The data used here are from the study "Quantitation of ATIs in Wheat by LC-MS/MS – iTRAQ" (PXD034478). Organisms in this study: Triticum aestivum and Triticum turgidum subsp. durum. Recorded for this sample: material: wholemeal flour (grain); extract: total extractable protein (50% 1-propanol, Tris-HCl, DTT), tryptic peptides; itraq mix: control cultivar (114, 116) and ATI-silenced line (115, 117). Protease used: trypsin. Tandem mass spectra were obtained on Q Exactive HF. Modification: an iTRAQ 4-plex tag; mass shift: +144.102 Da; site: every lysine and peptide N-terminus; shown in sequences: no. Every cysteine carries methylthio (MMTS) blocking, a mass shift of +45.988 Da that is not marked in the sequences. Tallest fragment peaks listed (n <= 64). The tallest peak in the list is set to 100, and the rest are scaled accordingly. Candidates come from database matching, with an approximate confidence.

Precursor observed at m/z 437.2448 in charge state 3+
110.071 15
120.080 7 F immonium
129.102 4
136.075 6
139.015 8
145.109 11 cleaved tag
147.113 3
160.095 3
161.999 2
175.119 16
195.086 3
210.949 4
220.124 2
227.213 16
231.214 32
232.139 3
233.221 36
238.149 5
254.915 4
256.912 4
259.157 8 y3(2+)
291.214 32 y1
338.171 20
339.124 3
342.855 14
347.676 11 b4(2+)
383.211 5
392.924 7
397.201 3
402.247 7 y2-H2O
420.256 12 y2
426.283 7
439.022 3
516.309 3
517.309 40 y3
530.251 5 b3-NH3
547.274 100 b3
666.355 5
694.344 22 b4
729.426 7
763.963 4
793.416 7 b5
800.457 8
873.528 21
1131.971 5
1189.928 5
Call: RMDFVPEK
Match confidence: very high
Formula: C53[13C]6H96N14[15N]2O15S | Calculated monoisotopic mass: 1308.7104 Da | Mass error: +1.7 ppm | Bond coverage: 5 of 7 | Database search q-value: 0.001 | Order not shown by the fragments: R1-D3